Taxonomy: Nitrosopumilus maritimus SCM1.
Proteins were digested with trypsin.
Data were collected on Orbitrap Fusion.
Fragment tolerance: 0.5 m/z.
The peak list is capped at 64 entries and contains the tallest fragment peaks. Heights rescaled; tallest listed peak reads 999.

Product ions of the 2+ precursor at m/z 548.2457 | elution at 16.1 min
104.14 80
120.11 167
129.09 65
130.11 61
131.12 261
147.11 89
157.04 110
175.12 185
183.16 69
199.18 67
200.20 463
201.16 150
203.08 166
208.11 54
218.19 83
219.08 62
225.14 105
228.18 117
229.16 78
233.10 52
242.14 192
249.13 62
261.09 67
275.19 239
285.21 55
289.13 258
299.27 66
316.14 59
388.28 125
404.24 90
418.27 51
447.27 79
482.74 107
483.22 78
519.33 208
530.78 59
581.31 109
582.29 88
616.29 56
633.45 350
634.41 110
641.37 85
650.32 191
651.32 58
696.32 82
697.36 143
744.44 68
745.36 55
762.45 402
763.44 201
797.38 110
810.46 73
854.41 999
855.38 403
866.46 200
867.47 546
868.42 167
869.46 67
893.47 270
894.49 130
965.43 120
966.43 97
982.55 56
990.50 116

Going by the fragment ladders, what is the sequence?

The uncharged mass of the precursor at m/z 548.2457 (2+) is 1094.477 Da.

y series, read from the C-terminus, starting from water plus a proton (19.018):
y1 147.11: +128.09 = K/Q
y2 218.19: +71.08 = A
y3 275.19: +57.00 = G
y4 388.28: +113.09 = L/I
y5 519.33: +131.05 = M
y6 633.45: +114.12 = N
y7 762.45: +129.00 = E
y8 893.47: +131.02 = M
MH+ exceeds the last y ion by 202.01, corresponding to a gap that could be A + M, or D + S, or T + T

These steps get as far as [202.01]MENMLGA(K/Q), leaving the gaps open. Read L as L or I.

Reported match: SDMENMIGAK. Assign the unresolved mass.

202.01: SD, 202.059 by calculation
Its calculated mass is 1094.474 Da, and the precursor gives 1094.477.

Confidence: near certain
Interpreted peaks: 104.14 imm M, 129.09 y1-18, 147.11 y1, 175.12 a2, 200.20 y2-18, 203.08 b2, 218.19 y2, 275.19 y3, 316.14 b3-18, 388.28 y4, 447.27 y8(2+), 519.33 y5, 616.29 y6-17, 633.45 y6, 634.41 y6 isotope, 744.44 y7-18, 762.45 y7, 763.44 y7 isotope, 893.47 y8, 894.49 y8 isotope, 990.50 y9-18